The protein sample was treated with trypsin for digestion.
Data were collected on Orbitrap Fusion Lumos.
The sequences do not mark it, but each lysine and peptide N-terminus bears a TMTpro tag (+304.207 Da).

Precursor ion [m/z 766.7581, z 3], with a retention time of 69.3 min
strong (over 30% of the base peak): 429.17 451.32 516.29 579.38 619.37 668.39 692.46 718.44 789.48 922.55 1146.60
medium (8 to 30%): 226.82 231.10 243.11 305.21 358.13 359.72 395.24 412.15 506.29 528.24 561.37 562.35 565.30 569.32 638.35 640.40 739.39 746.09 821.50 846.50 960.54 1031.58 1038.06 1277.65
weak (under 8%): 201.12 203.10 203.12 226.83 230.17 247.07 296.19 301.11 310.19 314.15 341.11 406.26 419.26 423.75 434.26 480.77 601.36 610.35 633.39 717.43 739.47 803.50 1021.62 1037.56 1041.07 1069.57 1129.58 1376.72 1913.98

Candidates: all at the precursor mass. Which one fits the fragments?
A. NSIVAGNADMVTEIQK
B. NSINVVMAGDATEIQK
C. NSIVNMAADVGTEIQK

Option A, NSIVAGNADMVTEIQK. Matched b and y fragment ions: 17 for A, 9 for B and 10 for C.

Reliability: very high, 99%
Annotation:
mz,ion
451.32,y1
579.38,y2
692.46,y3
821.50,y4
922.55,y5
1021.62,y6
419.26,b1
506.29,b2
619.37,b3
718.44,b4
789.48,b5
846.50,b6
960.54,b7
1031.58,b8
1146.60,b9
1277.65,b10
1376.72,b11
561.37,y2-H2O
562.35,y2-NH3
803.50,y4-H2O
601.36,b3-H2O
1129.58,b9-NH3
201.12,int. SI
203.10,int. TE-CO
231.10,int. TE
243.11,int. AGN
247.07,int. DM
301.11,int. NAD
358.13,int. GNAD
305.21,whole tag